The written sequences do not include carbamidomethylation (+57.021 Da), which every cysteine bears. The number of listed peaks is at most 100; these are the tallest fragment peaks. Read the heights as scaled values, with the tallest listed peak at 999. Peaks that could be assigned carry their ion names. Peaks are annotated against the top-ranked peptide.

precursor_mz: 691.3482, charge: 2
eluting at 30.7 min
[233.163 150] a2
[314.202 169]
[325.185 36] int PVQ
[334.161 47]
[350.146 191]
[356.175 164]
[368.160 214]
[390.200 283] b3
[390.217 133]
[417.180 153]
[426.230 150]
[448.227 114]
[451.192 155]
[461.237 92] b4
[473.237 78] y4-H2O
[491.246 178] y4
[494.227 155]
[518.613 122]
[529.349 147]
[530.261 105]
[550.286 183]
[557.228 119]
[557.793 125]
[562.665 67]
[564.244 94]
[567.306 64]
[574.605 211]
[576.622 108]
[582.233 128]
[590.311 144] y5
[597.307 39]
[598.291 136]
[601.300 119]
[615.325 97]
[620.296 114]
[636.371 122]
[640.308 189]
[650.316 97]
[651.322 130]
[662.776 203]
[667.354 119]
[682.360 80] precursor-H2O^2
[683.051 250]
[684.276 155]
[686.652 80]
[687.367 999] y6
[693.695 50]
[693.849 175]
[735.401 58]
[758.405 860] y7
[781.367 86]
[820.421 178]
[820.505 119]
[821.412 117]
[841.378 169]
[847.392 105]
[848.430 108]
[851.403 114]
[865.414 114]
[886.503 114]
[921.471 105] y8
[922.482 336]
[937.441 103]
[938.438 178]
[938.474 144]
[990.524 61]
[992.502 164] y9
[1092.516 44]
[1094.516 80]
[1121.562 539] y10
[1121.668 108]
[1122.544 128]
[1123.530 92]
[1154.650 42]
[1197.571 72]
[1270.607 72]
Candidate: LFQ[Deamidated]AYAPVQTDK (prob. 99%)
Modified residues: deamidation on Q3; Theoretical neutral mass: 1380.6925 Da; Mass error: -7.7 ppm; Cleavages seen: 7 of 11; From protein: M16 family peptidase (CCNA_02661, A0A0H3CB39); Protein's organism: Caulobacter vibrioides; Stretches of unproven order: L1-F2, Q9-K12

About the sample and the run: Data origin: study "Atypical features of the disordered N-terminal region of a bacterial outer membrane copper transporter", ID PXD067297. Sampled organism(s): Caulobacter vibrioides NA1000. Recorded for this sample: strain: NA1000; medium: PYE. Peptides were produced with trypsin as the protease. The experiment used timsTOF Pro as its mass spectrometer.